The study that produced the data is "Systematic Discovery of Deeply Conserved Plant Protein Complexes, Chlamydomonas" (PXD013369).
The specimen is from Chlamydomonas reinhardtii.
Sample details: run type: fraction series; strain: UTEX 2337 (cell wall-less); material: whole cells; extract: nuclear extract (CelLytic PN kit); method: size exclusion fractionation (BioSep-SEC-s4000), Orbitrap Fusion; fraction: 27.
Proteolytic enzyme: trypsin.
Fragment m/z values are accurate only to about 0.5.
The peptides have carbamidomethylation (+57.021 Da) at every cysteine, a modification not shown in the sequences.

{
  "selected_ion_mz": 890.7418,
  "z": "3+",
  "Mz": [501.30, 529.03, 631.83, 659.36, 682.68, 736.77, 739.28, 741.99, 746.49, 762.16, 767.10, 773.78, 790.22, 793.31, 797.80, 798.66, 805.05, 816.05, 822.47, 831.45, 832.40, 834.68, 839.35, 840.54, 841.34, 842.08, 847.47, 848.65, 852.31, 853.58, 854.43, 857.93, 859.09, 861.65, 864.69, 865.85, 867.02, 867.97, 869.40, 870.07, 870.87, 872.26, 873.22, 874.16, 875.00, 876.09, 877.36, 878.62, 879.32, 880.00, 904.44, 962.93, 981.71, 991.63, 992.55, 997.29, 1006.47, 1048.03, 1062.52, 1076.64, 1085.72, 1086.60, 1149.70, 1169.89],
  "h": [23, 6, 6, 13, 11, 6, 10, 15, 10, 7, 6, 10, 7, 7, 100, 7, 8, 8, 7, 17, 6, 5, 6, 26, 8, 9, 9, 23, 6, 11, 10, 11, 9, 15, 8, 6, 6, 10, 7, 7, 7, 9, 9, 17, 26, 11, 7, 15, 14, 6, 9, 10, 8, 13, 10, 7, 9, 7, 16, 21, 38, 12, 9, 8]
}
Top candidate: HHGAAGAGTADTSAGTGTSASGTSGTPATGR
Certainty: probable
Lower-ranked matches: none
Monoisotopic mass: 2669.2026 Da
Intensity explained: 38%
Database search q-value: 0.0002
Protein: Rhamnosyl O-methyltransferase (CHLRE_10g455190v5, A0A2K3DBH6)
Protein positions: 1223-1253
Species: Chlamydomonas reinhardtii
Neutral mass: 2669.204 Da
Ion assignments:
mz,ion
501.30,y5
631.83,b15²⁺
659.36,y7 or b8
682.68,b16²⁺
746.49,y8
805.05,b19²⁺
831.45,b10
832.40,b10 M+1
840.54,b20²⁺
847.47,y9
875.00,b21-H2O²⁺
904.44,y10
962.93,b23²⁺
991.63,y11
992.55,y11 M+1
1006.47,y23²⁺ or b24²⁺
1062.52,y12
1076.64,b26-H2O²⁺
1085.72,b26²⁺
1149.70,y13
1169.89,b28²⁺ or y28²⁺